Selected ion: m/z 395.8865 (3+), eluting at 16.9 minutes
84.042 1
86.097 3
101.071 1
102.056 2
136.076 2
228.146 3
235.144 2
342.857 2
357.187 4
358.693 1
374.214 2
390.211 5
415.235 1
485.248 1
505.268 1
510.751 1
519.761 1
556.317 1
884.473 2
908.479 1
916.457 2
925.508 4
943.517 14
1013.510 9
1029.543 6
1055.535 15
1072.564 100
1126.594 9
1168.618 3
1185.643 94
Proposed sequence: RAEQQRREL
Est. probability: 90%
Runners-up: none
PTMs: none
Chemical formula: C47H84N20O16
Theoretical neutral mass: 1184.6374 Da
Mass error: +0.2 ppm
Bonds covered: 5 of 8
Source protein: E3 ubiquitin-protein ligase HUWE1 (HUWE1, Q7Z6Z7)
Protein positions: 3038-3046
Taxon: Homo sapiens
Precursor neutral mass: 1184.638 Da
Residues whose order the peaks leave open: Q5-R7, E8-L9
Fragment annotation:
- 86.097: imm(L/I)
- 101.071: imm(Q)
- 102.056: imm(E)
- 228.146: b2
- 357.187: b3
- 390.211: p-NH3+++
- 415.235: y6++
- 485.248: b4
- 556.317: y4-NH3
- 908.479: b7-NH3
- 925.508: b7
- 1029.543: y8
- 1185.643: p

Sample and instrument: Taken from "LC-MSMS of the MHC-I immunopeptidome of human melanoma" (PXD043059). Material from Homo sapiens was analysed. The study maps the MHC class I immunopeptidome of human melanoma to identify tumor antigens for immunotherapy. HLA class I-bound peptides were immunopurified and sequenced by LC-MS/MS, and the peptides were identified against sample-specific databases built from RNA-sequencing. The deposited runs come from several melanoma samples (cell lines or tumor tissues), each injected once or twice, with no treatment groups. Sample conditions: extract: MHC class I immunoprecipitated peptides. Note that the peptides were measured with no protease digestion. Instrument used: orbitrap.